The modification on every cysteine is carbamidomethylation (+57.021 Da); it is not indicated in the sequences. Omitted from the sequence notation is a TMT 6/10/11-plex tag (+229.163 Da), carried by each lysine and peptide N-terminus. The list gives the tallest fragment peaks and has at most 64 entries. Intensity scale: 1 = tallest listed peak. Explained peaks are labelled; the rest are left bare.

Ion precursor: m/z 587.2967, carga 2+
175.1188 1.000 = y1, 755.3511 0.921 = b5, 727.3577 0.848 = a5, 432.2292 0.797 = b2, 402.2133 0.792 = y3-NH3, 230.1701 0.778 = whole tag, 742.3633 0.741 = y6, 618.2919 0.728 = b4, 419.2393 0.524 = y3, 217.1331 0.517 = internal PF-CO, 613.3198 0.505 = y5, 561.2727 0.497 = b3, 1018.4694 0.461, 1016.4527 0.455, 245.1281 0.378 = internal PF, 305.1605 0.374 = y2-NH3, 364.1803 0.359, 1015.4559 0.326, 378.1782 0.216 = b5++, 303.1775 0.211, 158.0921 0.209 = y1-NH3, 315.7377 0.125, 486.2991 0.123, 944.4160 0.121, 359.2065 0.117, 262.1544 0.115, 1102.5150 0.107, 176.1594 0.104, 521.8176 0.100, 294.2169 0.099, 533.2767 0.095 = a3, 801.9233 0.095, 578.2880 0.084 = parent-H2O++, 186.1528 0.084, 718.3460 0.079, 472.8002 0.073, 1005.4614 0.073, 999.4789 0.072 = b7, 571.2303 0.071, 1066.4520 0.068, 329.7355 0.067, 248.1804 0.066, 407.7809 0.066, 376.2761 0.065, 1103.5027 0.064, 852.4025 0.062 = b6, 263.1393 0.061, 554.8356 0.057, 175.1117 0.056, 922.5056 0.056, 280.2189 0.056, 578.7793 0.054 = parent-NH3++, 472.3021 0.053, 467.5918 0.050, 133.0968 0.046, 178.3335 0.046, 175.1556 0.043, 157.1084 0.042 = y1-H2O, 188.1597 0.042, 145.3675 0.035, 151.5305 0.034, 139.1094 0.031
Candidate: SDEGHPFR
Chance of being right: 99%
Error: +1.0 ppm; Intensity explained: 70%; Protein: Reticulon-4 (RTN4, Q9NQC3); Species: Homo sapiens; Order taken from the database: S1-D2

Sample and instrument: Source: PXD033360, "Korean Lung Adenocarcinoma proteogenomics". Sample: Homo sapiens. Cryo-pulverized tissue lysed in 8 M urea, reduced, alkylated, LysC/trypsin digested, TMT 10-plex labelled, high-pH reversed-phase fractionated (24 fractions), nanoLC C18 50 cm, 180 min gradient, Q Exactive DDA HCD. Sample conditions: material: lung tissue; clinical group: never-smoker lung adenocarcinoma without EGFR or ALK alteration; extract: tryptic peptides, high-pH reversed-phase fraction, global proteome; fraction: 12. The sample was digested using trypsin. Instrument = Q Exactive; fragmentation = HCD.